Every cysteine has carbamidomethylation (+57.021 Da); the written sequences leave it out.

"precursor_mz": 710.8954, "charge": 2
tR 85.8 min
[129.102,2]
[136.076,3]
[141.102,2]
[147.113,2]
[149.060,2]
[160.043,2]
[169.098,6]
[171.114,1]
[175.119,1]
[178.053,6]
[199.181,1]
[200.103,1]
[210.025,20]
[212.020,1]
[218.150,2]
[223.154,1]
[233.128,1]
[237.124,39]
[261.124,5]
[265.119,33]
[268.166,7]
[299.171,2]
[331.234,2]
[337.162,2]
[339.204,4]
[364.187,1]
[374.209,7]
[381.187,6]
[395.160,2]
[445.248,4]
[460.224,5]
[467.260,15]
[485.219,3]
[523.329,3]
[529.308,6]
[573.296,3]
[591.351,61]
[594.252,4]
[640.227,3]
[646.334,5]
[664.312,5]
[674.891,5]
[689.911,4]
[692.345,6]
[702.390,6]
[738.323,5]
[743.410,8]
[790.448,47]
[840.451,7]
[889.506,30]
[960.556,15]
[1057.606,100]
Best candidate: TYVPAVAQPYIAK
Assignment confidence: 0.99
Formula: C68H105N15O18
Intensity explained: 73%
Cleavages seen: 9 of 12
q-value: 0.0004
Source protein: Uncharacterized protein (CHLRE_09g405500v5, A0A2K3DF70)
Location: 38-50
Species: Chlamydomonas reinhardtii
Stretches of unproven order: T1-Y2, A5-V6, P9-Y10
Fragment assignments: y1-H2O = 129.102, imm Y = 136.076, internal PA-CO = 141.102, y1 = 147.113, internal PA = 169.098, internal AV = 171.114, internal AQ = 200.103, y2 = 218.150, internal PY-CO = 233.128, a2 = 237.124, internal PY = 261.124, b2 = 265.119, internal VPA = 268.166, internal VAQ = 299.171, y3 = 331.234, internal PAVA = 339.204, b3 = 364.187, internal PYI = 374.209, internal PYIA = 445.248, internal PAVAQ = 467.260, y10++ = 529.308, y5 = 591.351, b7 = 702.390, y7 = 790.448, y9 = 960.556, y10 = 1057.606

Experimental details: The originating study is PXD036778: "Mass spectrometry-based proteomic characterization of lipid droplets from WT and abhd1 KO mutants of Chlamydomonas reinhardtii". Sample source (organism): Chlamydomonas reinhardtii. Protease for the digest: trypsin. The instrument in this experiment was Q Exactive HF.